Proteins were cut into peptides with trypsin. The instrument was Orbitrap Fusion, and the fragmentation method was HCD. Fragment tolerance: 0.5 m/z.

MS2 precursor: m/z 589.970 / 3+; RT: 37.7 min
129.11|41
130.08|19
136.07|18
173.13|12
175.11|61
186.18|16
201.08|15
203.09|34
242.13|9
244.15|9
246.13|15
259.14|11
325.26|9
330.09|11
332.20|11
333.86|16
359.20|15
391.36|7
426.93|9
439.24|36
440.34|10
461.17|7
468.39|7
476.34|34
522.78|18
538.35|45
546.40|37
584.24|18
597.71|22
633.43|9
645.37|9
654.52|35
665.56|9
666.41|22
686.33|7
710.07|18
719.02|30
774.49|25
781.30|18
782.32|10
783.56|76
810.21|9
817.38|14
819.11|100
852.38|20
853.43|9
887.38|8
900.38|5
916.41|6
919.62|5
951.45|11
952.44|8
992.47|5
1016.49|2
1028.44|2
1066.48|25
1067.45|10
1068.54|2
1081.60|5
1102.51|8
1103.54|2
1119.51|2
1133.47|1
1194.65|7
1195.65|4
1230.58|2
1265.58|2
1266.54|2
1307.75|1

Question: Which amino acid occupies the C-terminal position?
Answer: R, arginine.

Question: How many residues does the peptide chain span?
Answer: Length: 15 residues.

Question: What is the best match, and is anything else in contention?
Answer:
1. MASELLDVQDKVYTR	fairly high

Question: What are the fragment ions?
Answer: y(1) = 175.11; y(3) = 439.24; y(4) = 538.35; y(5) = 666.41; y(5) 2+ = 333.86; y(6) = 781.30; y(6) 2+ = 391.36; y(13) 2+ = 783.56; y(13) 3+ = 522.78; y(14) 2+ = 819.11; y(14) 3+ = 546.40; b(2) = 203.09; b(6) = 645.37; b(10) = 1102.51; b(11) = 1230.58; b(12) 2+ = 665.56; y(2)-NH3 = 259.14; y(13)-H2O 2+ = 774.49; precursor-H2O 3+ = 584.24; immonium Y = 136.07; y(3) iso1 = 440.34; y(6) iso1 = 782.32; b(10) iso1 = 1103.54

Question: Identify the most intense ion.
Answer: Assignment for m/z 819.11: y(14) 2+, i.e. the last 14 residues (ASELLDVQDKVYTR), charge 2+.